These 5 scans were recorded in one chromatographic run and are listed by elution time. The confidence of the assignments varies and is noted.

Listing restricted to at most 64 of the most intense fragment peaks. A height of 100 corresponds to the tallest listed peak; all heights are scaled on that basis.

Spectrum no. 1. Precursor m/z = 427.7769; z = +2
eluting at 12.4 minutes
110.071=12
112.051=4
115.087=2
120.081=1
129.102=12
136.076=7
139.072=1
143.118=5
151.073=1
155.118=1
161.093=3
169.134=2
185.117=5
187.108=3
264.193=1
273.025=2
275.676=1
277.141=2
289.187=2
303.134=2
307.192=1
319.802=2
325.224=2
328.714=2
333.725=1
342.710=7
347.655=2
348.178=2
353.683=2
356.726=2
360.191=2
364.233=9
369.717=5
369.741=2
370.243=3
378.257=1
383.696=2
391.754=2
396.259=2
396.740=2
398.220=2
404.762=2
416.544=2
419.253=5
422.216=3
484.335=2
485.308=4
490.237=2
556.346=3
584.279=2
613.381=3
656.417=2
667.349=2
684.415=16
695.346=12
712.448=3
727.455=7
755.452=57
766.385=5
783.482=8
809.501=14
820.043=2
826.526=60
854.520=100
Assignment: VAKAPVKAA
Confidence: doubtful
Alternative assignments: nothing close
Precursor neutral mass: 853.539 Da
Ions assigned:
161.093: y2
289.187: y3
485.308: y5
556.346: y6
370.243: b4
143.118: a2

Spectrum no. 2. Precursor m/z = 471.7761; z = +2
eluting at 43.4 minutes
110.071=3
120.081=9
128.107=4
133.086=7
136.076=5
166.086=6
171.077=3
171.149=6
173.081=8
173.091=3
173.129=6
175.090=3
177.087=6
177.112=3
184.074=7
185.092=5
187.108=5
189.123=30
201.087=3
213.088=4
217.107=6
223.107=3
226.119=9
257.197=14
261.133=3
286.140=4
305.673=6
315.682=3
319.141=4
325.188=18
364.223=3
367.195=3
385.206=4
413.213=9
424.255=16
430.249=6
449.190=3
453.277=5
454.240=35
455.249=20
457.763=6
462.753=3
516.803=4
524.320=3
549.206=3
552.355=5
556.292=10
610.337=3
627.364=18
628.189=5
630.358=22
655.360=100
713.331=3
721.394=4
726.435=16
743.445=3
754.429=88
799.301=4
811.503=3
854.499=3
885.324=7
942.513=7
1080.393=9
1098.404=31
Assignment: MAKPQVVVA
Confidence: leaning
Alternative assignments: nothing close
Precursor neutral mass: 941.538 Da
Ions assigned:
189.123: y2
811.503: y8
556.292: b5
655.360: b6
754.429: b7
175.090: a2
627.364: a6
726.435: a7
325.188: int PQV
424.255: int PQVV

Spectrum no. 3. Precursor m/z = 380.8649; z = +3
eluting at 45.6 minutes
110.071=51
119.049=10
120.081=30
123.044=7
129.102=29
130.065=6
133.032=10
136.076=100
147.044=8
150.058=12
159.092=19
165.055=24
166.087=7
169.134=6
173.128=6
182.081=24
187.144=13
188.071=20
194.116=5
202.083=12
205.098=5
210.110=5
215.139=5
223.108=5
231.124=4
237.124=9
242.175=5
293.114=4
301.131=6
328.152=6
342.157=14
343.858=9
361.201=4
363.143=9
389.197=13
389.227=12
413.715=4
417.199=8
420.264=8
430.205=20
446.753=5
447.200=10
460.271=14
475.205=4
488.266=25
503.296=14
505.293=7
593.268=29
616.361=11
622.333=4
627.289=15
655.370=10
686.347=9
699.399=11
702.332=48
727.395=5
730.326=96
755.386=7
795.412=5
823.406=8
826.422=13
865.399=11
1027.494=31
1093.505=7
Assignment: LSNAKDVAHW
Confidence: confident
Alternative assignments: nothing close
Matched intensity: 17% | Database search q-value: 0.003 | Precursor neutral mass: 1139.573 Da | Order taken from the database: S2-N3, D6-A8
Ions assigned:
205.098: y1
342.157: y2
627.289: y5
755.386: y6
826.422: y7
413.715: y7++
1027.494: y9
173.128: a2
110.071: immonium H
159.092: immonium W

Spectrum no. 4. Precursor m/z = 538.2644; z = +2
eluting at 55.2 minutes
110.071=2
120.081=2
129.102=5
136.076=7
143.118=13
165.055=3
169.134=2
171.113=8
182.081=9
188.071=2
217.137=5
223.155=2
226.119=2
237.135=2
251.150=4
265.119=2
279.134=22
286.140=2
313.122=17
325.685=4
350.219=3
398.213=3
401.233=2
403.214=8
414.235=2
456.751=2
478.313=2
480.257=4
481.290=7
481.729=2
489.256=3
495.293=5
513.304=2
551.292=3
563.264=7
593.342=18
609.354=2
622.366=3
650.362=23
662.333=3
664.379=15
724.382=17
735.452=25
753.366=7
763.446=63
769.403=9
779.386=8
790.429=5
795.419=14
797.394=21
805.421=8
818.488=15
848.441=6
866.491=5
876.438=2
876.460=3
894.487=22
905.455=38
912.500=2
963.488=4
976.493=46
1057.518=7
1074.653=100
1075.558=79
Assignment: QAPPQQFPY
Confidence: tentative
Alternative assignments: DAVNIFHPY, doubtful
Precursor neutral mass: 1074.514 Da
Ions assigned (best match):
182.081: y1
279.134: y2
797.394: b7
769.403: a7
120.081: immonium F
136.076: immonium Y
Likely also present: VADKVHLMY, 2+, precursor 538.28. Ions: b2 171.113, b3 286.140, y2 313.122, b4 414.235, b5 513.304, y4 563.264, b6 650.362, y5 662.333, b7 763.446, y6 790.429, b8 894.487, y7 905.455, y8 976.493

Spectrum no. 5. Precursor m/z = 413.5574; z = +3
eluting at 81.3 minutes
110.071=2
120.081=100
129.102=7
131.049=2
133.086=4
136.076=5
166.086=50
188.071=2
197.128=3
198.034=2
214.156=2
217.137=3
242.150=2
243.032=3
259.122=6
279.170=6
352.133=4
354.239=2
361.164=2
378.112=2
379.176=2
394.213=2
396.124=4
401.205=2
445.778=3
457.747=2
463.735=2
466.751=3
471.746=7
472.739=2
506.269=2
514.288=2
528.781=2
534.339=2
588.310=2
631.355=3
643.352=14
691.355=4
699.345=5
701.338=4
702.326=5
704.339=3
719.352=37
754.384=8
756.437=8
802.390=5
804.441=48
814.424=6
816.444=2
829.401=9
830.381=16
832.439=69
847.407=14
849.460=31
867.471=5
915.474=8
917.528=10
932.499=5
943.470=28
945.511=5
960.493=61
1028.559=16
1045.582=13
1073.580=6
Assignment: KSRESMIQLF
Confidence: fairly confident
Alternative assignments: nothing close
Matched intensity: 66% | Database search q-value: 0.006 | Precursor neutral mass: 1237.650 Da | Order taken from the database: K1-S5
Ions assigned:
166.086: y1
279.170: y2
588.310: b5
719.352: b6
832.439: b7
960.493: b8
1073.580: b9
701.338: b6-H2O
702.326: b6-NH3
814.424: b7-H2O
943.470: b8-NH3
471.746: b8-H2O++
528.781: b9-NH3++
691.355: a6
804.441: a7
932.499: a8
1045.582: a9
214.156: int IQ-CO
242.150: int IQ
120.081: immonium F

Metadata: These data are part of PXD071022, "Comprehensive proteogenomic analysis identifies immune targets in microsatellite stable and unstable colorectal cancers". The specimen is from Homo sapiens. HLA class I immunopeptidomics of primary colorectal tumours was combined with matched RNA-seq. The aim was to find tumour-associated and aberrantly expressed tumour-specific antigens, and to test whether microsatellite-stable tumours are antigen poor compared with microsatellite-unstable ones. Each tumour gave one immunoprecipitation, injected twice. The sample: material: primary tumor tissue (colon); clinical group: colorectal adenocarcinoma; extract: HLA class I peptides (W6/32 immunoprecipitation). Digestion: none; peptides measured without protease treatment. Instrument: Orbitrap Ascend.